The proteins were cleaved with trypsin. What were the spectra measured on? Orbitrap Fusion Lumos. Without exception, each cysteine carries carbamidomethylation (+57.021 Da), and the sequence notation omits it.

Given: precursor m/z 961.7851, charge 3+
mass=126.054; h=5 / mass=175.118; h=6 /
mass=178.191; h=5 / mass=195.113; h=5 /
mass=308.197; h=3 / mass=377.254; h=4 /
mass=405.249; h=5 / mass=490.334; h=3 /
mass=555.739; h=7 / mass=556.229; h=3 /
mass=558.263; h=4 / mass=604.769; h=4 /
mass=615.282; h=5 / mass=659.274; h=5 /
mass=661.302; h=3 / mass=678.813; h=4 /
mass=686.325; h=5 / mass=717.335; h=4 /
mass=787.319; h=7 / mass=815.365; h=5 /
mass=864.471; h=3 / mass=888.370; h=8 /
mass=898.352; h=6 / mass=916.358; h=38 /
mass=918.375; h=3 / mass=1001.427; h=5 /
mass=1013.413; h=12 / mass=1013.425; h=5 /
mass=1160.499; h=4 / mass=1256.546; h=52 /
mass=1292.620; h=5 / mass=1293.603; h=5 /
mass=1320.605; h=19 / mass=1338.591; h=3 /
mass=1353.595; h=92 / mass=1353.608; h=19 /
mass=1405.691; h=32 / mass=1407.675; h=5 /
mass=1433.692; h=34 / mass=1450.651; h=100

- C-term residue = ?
  R, that is, arginine.

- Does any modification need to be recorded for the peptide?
  Modifications to report: none.

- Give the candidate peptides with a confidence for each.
  ERDEEQEPPPLLPPPGTGEEAGPGGGDR
Assignment confidence: near certain
Runners-up: n/a

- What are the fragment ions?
  1450.651 (y16); 1256.546 (y14); 916.358 (b7); 1433.692 (b12); 1405.691 (a12); 1353.608 (y15); 1320.605 (b11); 1013.413 (b8); 888.370 (a7); 787.319 (b6); 555.739 (b9²⁺); 175.118 (y1); 898.352 (b7-H2O); 686.325 (y8); 195.113 (int(PP)); 615.282 (y7); 815.365 (y9); 1001.427 (y11); 405.249 (int(PPPL)); 558.263 (y6); 308.197 (int(PPL))

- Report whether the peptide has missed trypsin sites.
  The enzyme failed to cut after R2, giving a count of 1.